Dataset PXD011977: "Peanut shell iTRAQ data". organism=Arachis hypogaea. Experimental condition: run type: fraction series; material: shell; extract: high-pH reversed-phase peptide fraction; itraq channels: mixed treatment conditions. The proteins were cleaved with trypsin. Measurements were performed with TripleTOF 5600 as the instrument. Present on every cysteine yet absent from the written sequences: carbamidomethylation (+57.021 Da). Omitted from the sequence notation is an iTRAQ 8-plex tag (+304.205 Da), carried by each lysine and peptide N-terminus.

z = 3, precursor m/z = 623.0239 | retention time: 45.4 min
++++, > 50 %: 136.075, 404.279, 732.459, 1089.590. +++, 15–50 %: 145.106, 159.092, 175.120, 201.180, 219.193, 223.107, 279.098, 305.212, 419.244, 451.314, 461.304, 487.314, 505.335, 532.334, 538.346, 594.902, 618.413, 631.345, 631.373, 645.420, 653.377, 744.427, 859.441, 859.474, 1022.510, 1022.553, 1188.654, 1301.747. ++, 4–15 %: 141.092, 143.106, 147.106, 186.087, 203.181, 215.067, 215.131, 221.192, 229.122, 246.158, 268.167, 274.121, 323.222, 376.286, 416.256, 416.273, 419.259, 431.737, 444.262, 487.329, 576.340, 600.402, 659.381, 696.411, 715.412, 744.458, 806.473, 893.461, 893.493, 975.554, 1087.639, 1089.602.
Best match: VTLNIYDLSQGLAR 0.99
Modifications: only the fixed ones
Calculated mass: 1866.0518 Da
Bonds covered: 11 of 13
Measured neutral mass: 1866.050 Da
Order not shown by the fragments: S9-Q10, G11-L12
Marked peaks: 136.075 is imm(Y) | 175.120 is y1 | 246.158 is y2 | 305.212 is tag ion | 376.286 is a1 | 404.279 is b1 | 416.256 is y4 | 487.314 is b2-18 | 505.335 is b2 | 600.402 is b3-18 | 618.413 is b3 | 631.345 is y6 | 732.459 is b4 | 744.427 is y7 | 859.474 is y8 | 1022.510 is y9